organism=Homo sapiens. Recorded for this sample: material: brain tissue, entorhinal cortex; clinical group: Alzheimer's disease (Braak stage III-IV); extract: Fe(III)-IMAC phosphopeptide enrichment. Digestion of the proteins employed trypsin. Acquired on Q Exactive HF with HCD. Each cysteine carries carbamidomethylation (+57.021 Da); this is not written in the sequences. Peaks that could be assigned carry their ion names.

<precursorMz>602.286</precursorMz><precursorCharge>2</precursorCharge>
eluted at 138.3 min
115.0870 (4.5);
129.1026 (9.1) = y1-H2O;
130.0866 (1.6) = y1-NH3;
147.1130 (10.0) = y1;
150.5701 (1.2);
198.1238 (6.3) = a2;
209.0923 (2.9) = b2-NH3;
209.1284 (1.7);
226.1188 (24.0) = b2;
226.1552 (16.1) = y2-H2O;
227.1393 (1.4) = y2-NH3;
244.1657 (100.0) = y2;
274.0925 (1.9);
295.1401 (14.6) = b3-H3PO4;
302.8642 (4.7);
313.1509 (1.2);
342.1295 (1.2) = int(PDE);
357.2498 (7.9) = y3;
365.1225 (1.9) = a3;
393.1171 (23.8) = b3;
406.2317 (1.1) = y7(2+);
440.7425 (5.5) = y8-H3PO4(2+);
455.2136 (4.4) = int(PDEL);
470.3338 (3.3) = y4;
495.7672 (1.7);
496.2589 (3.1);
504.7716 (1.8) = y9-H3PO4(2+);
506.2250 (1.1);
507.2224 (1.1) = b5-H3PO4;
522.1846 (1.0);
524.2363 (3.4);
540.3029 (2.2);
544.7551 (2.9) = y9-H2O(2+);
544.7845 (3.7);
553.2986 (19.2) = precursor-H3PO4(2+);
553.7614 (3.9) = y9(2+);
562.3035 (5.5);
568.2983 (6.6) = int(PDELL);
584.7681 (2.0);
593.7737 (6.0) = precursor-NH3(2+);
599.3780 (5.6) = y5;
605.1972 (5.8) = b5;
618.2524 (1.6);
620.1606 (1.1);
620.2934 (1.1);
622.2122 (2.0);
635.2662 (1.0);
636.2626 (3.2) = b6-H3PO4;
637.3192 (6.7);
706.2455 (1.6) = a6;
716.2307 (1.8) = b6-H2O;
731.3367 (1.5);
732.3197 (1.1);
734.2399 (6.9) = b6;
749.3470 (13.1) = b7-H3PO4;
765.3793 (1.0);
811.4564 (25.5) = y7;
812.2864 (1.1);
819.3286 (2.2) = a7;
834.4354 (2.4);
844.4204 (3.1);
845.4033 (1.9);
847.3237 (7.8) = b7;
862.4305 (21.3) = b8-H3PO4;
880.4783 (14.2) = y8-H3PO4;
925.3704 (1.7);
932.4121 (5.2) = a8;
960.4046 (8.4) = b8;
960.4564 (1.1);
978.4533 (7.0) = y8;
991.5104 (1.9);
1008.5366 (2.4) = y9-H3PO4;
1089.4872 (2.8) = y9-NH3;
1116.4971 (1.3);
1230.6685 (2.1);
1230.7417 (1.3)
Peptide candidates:
1. PQS(ph)PDELLPK | 0.99
Molecular formula: C50H83N12O20P
Monoisotopic mass: 1202.5584 Da
Bond coverage: 8 of 9
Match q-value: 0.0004
Organism: Homo sapiens
Observed mass: 1202.557 Da